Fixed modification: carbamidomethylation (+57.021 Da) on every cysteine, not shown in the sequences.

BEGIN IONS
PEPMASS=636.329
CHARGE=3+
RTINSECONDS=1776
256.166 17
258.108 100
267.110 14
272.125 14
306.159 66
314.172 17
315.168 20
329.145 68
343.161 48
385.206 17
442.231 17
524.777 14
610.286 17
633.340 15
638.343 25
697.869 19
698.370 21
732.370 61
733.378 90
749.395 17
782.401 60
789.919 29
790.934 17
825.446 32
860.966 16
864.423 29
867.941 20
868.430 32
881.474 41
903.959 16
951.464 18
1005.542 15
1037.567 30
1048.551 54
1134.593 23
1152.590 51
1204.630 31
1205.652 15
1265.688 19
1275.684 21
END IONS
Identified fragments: 256.17 (int(AAI)), 258.11 (b3+), 272.13 (int(DGV)), 314.17 (int(IAE)), 329.15 (b4+), 385.21 (int(AIAE)), 442.23 (b5+), 633.34 (y12++), 697.87 (y13++), 698.37 (y13++ iso1), 733.38 (y14++), 782.40 (y7+), 789.92 (y15++), 825.45 (y16++), 860.97 (y17++), 881.47 (y8+), 1037.57 (y10+), 1134.59 (y11-H2O+), 1152.59 (y11+), 1265.69 (y12+)
Sequence: DAAAIAEIDGVVSFGKDTK [99%]
Elemental formula: C83H135N21O30 | Theoretical neutral mass: 1905.9684 Da | Matched intensity: 56% | Backbone bonds with an ion: 10 of 18 | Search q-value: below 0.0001 | Protein's organism: Myxococcus xanthus | Neutral mass: 1905.965 Da | Order not shown by the fragments: D1-A2, G10-V11, S13-K19

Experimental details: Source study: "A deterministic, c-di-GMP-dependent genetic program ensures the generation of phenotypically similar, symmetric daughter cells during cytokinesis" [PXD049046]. Sample from Myxococcus xanthus. The study asks how the diguanylate cyclase DmxA is recruited to the cell division site in Myxococcus xanthus and how its cytokinesis-timed c-di-GMP burst yields phenotypically similar daughter cells. Proximity labelling with miniTurbo-tagged baits (DmxA, FtsK) versus an sfGFP-miniTurbo control was used in cephalexin-treated cells to find divisome partners. Protein cleavage by trypsin. MS instrument: Orbitrap Exploris 480 | fragmentation: HCD.